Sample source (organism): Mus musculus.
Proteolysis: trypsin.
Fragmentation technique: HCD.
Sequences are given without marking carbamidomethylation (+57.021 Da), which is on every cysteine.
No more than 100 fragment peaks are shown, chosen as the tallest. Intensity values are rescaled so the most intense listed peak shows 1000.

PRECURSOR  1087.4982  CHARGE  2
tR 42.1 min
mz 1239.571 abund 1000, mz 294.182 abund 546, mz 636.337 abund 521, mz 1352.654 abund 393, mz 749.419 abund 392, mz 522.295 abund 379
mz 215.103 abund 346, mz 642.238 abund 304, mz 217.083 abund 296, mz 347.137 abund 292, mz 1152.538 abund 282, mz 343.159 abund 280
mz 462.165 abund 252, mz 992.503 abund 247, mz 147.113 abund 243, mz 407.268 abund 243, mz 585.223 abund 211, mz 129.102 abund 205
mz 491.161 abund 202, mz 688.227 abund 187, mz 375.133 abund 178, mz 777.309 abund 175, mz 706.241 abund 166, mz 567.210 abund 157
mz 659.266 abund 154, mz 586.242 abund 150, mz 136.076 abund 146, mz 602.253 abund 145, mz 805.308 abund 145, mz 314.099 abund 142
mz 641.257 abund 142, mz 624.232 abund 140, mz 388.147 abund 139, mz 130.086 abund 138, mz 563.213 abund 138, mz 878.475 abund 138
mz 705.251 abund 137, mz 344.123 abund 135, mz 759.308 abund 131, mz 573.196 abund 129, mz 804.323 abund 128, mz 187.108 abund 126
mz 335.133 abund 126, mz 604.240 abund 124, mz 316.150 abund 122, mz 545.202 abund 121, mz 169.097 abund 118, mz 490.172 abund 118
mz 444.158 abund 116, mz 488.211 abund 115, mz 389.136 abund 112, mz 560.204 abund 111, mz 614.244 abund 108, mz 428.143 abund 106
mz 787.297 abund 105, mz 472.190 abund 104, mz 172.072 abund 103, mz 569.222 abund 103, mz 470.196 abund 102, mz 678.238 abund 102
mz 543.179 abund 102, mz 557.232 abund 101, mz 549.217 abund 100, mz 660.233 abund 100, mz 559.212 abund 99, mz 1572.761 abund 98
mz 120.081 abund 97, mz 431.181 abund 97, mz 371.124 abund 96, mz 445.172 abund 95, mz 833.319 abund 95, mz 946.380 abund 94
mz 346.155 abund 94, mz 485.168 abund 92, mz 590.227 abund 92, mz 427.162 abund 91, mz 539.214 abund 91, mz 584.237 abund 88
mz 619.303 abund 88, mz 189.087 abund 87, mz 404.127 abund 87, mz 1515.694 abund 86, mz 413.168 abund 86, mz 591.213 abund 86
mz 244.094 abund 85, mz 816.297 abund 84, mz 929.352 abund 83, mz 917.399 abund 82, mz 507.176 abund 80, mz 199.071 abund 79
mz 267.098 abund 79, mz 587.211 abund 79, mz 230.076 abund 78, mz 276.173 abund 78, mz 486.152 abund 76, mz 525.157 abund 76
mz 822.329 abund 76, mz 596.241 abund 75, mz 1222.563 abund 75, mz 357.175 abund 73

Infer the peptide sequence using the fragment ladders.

The neutral mass of the precursor (m/z 1087.4982, 2+) is 2172.982 Da.

With water plus a proton (19.018) as the starting point, the y ladder from the C-terminus reads:
y1 147.113: +128.095 = K
y2 294.182: +147.069 = F
y3 407.268: +113.086 = L/I
y4 522.295: +115.027 = D
y5 636.337: +114.042 = N
y6 749.419: +113.082 = L/I
y7 878.475: +129.056 = E
y8 992.503: +114.028 = N
y9 1152.538: +160.035 = C(+57.02)
y10 1239.571: +87.033 = S
y11 1352.654: +113.083 = L/I
Beyond the last y ion, up to the whole peptide (MH+): 821.34 = an unassigned stretch

b series read N-terminus first; origin at a proton (1.007):
b2 215.103: +214.096 = a gap consistent with D + V
b3 316.150: +101.047 = T
b4 431.181: +115.031 = D
b6 602.253: +171.072 = a gap consistent with G + N
b7 659.266: +57.013 = G
b8 822.329: +163.063 = Y

Putting the steps together: <214.096>TD<171.072>GYLSCNELNDLFK. This is not a full sequence. Any L could be I.

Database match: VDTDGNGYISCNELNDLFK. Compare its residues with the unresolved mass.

214.096 Da is VD, whose residues add up to 214.095.
171.072 Da is GN, whose residues add up to 171.064.
The peptide's calculated mass is 2172.963 Da.

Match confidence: firm, 99%
Annotation: 147.113 y1; 294.182 y2; 407.268 y3; 522.295 y4; 636.337 y5; 749.419 y6; 878.475 y7; 992.503 y8; 1152.538 y9; 1239.571 y10; 1352.654 y11; 1515.694 y12; 1572.761 y13; 215.103 b2; 316.150 b3; 431.181 b4; 602.253 b6; 659.266 b7; 822.329 b8; 129.102 y1-H2O; 130.086 y1-NH3; 276.173 y2-H2O; 619.303 y5-NH3; 1222.563 y10-NH3; 413.168 b4-H2O; 470.196 b5-H2O; 584.237 b6-H2O; 585.223 b6-NH3; 641.257 b7-H2O; 642.238 b7-NH3; 804.323 b8-H2O; 805.308 b8-NH3; 917.399 b9-H2O; 187.108 a2; 172.072 internal GN; 189.087 internal DT-CO; 199.071 internal DT-H2O; 217.083 internal DT; 230.076 internal ND; 244.094 internal NE; 335.133 internal NGY; 343.159 internal LND; 344.123 internal DGNG; 357.175 internal NEL; 388.147 internal TDGN; 404.127 internal CNE; 491.161 internal SCNE; 120.081 Imm-F; 136.076 Imm-Y